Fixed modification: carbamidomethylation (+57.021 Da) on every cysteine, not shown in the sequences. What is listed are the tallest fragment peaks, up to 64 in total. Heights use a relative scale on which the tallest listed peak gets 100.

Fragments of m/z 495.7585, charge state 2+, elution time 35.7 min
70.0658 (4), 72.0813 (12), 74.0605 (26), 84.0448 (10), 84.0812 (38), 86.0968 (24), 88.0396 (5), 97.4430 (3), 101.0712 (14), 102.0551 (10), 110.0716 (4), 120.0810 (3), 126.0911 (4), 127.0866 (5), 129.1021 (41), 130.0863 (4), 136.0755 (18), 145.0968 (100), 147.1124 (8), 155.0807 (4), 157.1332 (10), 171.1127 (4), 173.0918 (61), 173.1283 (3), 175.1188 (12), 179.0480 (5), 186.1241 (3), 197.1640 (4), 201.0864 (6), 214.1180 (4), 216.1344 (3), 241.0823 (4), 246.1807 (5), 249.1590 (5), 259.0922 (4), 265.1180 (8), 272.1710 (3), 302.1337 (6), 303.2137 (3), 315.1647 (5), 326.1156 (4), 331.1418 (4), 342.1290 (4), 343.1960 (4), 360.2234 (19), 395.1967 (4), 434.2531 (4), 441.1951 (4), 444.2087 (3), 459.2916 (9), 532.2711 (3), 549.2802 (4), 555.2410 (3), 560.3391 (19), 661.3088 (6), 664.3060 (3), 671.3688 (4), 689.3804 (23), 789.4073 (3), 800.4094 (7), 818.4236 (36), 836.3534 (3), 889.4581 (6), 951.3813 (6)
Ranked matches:
1) TAEETVNVK 99%
Modified residues: none; Molecular formula: C41H71N11O17; Monoisotopic mass: 989.5029 Da; Explained intensity: 71%; Cleavages seen: 8 of 8; From protein: WD repeat-containing protein 47 (Wdr47, Q8CGF6)
Marked peaks: 147.1124 y1; 246.1807 y2; 360.2234 y3; 459.2916 y4; 560.3391 y5; 689.3804 y6; 818.4236 y7; 889.4581 y8; 173.0918 b2; 302.1337 b3; 129.1021 y1-H2O; 130.0863 y1-NH3; 343.1960 y3-NH3; 671.3688 y6-H2O; 800.4094 y7-H2O; 155.0807 b2-H2O; 74.0605 a1; 145.0968 a2; 186.1241 int(VN-CO); 201.0864 int(AE); 214.1180 int(VN); 241.0823 int(EE-H2O); 259.0922 int(EE); 315.1647 int(TVN); 444.2087 int(ETVN); 72.0813 immonium V; 84.0448 immonium E-H2O; 84.0812 immonium K-NH3; 102.0551 immonium E

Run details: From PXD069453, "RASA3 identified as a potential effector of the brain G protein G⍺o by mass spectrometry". Sample from Mus musculus. Sample details: material: whole brain lysate immunoprecipitate; treatment: anti-Gαo IP, GTPγS; dose: 100 µM nucleotide; extract: gel plug in-gel tryptic digest. The digestion used trypsin. How were the spectra acquired? On Q Exactive Plus, using HCD.